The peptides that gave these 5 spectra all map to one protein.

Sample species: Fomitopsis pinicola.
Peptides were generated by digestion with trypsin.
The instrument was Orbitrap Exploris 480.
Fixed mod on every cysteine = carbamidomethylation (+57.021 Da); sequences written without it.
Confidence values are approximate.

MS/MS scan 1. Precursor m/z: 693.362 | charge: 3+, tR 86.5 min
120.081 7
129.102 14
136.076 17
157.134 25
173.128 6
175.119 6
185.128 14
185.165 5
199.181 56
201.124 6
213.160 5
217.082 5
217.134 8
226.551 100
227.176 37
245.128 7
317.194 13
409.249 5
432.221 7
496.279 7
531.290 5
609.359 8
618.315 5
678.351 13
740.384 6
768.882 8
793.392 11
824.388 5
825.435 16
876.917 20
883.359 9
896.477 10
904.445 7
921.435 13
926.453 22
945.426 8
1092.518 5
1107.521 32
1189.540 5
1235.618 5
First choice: IIVSEGPFKWQDFVDAAR
Est. probability: 0.99
Competing matches: nothing close
Peaks accounted for: 120.081 (immonium F) | 175.119 (y1+) | 185.165 (internal IV-CO) | 199.181 (a2+) | 213.160 (internal IV) | 217.082 (internal SE) | 217.134 (internal PF-CO) | 227.176 (b2+) | 245.128 (internal PF) | 317.194 (y3+) | 432.221 (y4+) | 531.290 (y5+) | 618.315 (y10++) | 678.351 (y6+) | 740.384 (y12++) | 768.882 (y13++) | 793.392 (y7+) | 824.388 (y14-H2O++) | 876.917 (y15++) | 921.435 (y8+) | 926.453 (y16++) | 1107.521 (y9+) | 1235.618 (y10+)

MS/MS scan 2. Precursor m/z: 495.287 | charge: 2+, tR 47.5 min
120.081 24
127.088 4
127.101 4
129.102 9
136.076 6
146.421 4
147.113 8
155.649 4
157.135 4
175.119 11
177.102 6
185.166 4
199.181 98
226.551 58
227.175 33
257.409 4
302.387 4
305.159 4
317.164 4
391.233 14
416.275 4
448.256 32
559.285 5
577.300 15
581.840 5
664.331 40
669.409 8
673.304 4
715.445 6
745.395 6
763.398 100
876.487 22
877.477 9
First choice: IIVSEGPFK
Est. probability: 0.99
Competing matches: nothing close
Peaks accounted for: 120.081 (immonium F) | 129.102 (y1-H2O+) | 147.113 (y1+) | 199.181 (a2+) | 227.175 (b2+) | 391.233 (y3+) | 448.256 (y4+) | 559.285 (y5-H2O+) | 577.300 (y5+) | 664.331 (y6+) | 745.395 (y7-H2O+) | 763.398 (y7+) | 876.487 (y8+)

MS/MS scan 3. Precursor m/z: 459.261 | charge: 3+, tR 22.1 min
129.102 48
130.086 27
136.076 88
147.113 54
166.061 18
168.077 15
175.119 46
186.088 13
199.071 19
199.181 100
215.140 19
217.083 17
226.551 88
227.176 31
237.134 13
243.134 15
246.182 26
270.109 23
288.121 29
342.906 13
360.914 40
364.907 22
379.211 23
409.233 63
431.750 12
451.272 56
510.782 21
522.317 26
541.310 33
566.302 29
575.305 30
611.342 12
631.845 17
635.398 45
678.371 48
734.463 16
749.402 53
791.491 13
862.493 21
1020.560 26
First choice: ILESALAHGTHVK
Est. probability: 0.99
Competing matches: nothing close
Peaks accounted for: 129.102 (y1-H2O+) | 130.086 (y1-NH3+) | 147.113 (y1+) | 199.071 (internal ES-H2O) | 199.181 (a2+) | 215.140 (internal LE-CO) | 217.083 (internal ES) | 227.176 (b2+) | 237.134 (internal HV) | 243.134 (internal LE) | 246.182 (y2+) | 270.109 (internal ESA-H2O) | 288.121 (internal ESA) | 379.211 (internal LAHG) | 409.233 (b8-H2O++) | 431.750 (y8++) | 510.782 (y10++) | 541.310 (y5+) | 566.302 (y11-H2O++) | 575.305 (y11++) | 631.845 (y12++) | 678.371 (y6+) | 749.402 (y7+) | 862.493 (y8+) | 1020.560 (y10+)

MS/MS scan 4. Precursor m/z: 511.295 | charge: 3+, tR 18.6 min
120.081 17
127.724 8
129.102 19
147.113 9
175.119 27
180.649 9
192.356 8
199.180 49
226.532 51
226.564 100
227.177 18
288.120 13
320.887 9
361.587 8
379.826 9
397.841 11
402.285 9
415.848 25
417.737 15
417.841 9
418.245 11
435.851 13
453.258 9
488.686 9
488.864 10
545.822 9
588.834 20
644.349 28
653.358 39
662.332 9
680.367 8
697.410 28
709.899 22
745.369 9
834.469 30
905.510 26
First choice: ILESALAHGTHVKR
Est. probability: 0.99
Competing matches: nothing close
Peaks accounted for: 175.119 (y1+) | 199.180 (a2+) | 227.177 (b2+) | 288.120 (internal ESA) | 402.285 (y3+) | 417.737 (y7++) | 418.245 (b8++) | 453.258 (y8++) | 588.834 (y11++) | 644.349 (y12-H2O++) | 653.358 (y12++) | 697.410 (y6+) | 709.899 (y13++) | 834.469 (y7+) | 905.510 (y8+)

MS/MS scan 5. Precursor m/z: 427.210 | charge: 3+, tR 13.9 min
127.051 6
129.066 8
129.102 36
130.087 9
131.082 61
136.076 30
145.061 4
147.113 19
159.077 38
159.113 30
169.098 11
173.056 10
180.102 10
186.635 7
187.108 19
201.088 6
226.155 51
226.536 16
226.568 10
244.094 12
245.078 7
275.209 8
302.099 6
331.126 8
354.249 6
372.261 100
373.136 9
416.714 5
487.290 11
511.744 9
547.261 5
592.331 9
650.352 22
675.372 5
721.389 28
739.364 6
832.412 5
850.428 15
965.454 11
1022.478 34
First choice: VSAGDEAYDPKK
Est. probability: 0.99
Competing matches: nothing close
Peaks accounted for: 129.066 (internal AG) | 129.102 (y1-H2O+) | 130.087 (y1-NH3+) | 131.082 (internal SA-CO) | 136.076 (immonium Y) | 145.061 (internal GD-CO) | 147.113 (y1+) | 159.077 (internal SA) | 159.113 (a2+) | 169.098 (b2-H2O+) | 173.056 (internal GD) | 186.635 (y3++) | 187.108 (b2+) | 201.088 (internal EA) | 226.155 (internal PK) | 244.094 (internal AGD) | 245.078 (internal DE) | 275.209 (y2+) | 302.099 (internal GDE) | 331.126 (internal SAGD) | 354.249 (y3-H2O+) | 372.261 (y3+) | 373.136 (internal AGDE) | 416.714 (y7-H2O++) | 487.290 (y4+) | 511.744 (y9++) | 547.261 (y10++) | 650.352 (y5+) | 721.389 (y6+) | 832.412 (y7-H2O+) | 850.428 (y7+) | 965.454 (y8+) | 1022.478 (y9+)

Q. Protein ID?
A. NAD-binding protein (FOMPIDRAFT_162620, S8F2T9, Fomitopsis schrenkii).

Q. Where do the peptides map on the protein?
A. ILESALAHGTHVK (109-121), ILESALAHGTHVKR (109-122), IIVSEGPFK (268-276), IIVSEGPFKWQDFVDAAR (268-285), VSAGDEAYDPKK (291-302).

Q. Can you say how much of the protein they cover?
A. The peptides cover 44 of the 342 residues, i.e. 13%.